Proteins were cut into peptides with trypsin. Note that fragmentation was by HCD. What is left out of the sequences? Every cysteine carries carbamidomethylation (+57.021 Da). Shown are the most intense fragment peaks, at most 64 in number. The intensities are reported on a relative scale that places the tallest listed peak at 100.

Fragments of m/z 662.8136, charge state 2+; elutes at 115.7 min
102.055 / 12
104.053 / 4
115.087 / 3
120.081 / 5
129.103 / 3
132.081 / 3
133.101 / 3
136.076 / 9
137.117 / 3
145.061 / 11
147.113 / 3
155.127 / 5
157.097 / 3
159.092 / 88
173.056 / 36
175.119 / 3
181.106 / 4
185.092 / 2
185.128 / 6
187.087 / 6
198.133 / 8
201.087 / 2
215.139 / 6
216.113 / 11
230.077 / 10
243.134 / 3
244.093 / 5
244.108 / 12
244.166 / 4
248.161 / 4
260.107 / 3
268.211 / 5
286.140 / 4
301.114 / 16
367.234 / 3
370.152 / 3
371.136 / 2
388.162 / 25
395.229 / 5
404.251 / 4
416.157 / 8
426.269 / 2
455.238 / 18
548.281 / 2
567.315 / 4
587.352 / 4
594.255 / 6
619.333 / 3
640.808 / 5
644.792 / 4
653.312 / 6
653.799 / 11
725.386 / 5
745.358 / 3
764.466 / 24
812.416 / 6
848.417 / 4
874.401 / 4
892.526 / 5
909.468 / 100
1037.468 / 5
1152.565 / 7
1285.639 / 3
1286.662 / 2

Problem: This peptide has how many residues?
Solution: 12 residues.

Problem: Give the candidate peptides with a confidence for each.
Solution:
- [+43.0058]-EGWPSSAYGVTK 99%

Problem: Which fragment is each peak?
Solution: y9 = 909.468; immonium W = 159.092; b1 = 173.056; a3 = 388.162; y9^2+ = 455.238; immonium E = 102.055; int(GW) = 244.108; a1 = 145.061; int(GW-CO) = 216.113; b2 = 230.077; immonium Y = 136.076; b3 = 416.157; y11 = 1152.565; y8 = 812.416; y7 = 725.386; y4 = 404.251; y5 = 567.315; y2 = 248.161; y1-H2O = 129.103; y1 = 147.113; int(GV) = 157.097; y10^2+ = 548.281; int(PS) = 185.092

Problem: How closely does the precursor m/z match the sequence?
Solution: A theoretical m/z of 662.8120 puts the error at +2.4 ppm.

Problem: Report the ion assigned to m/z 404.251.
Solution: mz=404.251; ion=y4; description=the last 4 residues (GVTK), charge 1+

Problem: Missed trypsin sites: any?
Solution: No, none.